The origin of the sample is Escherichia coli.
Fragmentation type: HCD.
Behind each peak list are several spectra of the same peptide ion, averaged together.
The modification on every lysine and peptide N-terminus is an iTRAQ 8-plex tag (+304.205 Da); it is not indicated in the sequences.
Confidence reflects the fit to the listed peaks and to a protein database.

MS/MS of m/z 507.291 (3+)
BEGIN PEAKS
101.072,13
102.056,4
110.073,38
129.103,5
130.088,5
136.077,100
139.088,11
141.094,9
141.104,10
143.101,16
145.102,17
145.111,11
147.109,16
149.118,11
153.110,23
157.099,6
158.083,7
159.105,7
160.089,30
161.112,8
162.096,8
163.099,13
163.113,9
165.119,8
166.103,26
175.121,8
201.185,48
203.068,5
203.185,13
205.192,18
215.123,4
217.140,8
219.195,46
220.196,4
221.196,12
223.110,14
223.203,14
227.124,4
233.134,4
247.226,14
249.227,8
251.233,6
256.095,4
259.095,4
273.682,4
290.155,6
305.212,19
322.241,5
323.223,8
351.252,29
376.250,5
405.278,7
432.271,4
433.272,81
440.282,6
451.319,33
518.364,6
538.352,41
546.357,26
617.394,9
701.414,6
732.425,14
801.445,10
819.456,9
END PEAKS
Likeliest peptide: QLADSYSK - 99%
Modifications: only the fixed ones; Monoisotopic mass: 1518.8503 Da; Bonds covered: 7 of 7; Protein: Cytosol aminopeptidase (pepA, P68767); Residues: 209-216; Protein's organism: Escherichia coli; Order not fixed by the main ion series: none
Marked peaks:
| m/z | ion |
|---|---|
| 101.072 | immonium Q |
| 136.077 | immonium Y |
| 305.212 | tag ion |
| 405.278 | a1 |
| 433.272 | b1 |
| 451.319 | y1 |
| 518.364 | a2 |
| 538.352 | y2 |
| 546.357 | b2 |
| 617.394 | b3 |
| 701.414 | y3 |
| 732.425 | b4 |
| 801.445 | b5-H2O |
| 819.456 | b5 |